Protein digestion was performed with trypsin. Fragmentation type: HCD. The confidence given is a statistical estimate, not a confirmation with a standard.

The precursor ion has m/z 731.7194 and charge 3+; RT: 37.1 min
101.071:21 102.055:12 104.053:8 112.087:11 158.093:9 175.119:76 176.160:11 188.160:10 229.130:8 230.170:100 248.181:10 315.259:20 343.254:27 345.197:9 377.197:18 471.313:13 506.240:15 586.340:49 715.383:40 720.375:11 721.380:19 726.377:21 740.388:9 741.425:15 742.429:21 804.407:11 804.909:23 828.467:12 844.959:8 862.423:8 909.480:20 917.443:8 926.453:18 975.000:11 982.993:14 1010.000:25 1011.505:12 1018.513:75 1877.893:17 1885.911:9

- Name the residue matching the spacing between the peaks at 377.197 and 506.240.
  The spacing of 129.043 matches glutamate (E), whose residue mass is 129.043.

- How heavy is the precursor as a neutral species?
  Taking the proton mass 1.00728 off the m/z and then multiplying by 3 gives 2192.136 Da.

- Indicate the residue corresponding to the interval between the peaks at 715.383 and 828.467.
  The spacing of 113.084 matches leucine or isoleucine (L/I), whose residue mass is 113.084.

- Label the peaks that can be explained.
  175.119 -> y1, 377.197 -> y3, 506.240 -> y4, 804.407 -> y11^2, 343.254 -> b1, 471.313 -> b2, 586.340 -> b3, 715.383 -> b4, 828.467 -> b5, 158.093 -> y1-NH3, 229.130 -> y2-NH3, 917.443 -> y13-NH3^2, 315.259 -> a1, 101.071 -> imm. Q, 102.055 -> imm. E, 104.053 -> imm. M, 112.087 -> imm. R-NH3, 230.170 -> intact tag

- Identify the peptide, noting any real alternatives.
  (+229.16)-LQDEIQNMK(+229.16)EEMAR, very strong, 99%

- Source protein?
  Vimentin (VIM, P08670), residues 365 to 378.

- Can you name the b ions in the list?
  b1, b2, b3, b4 and b5.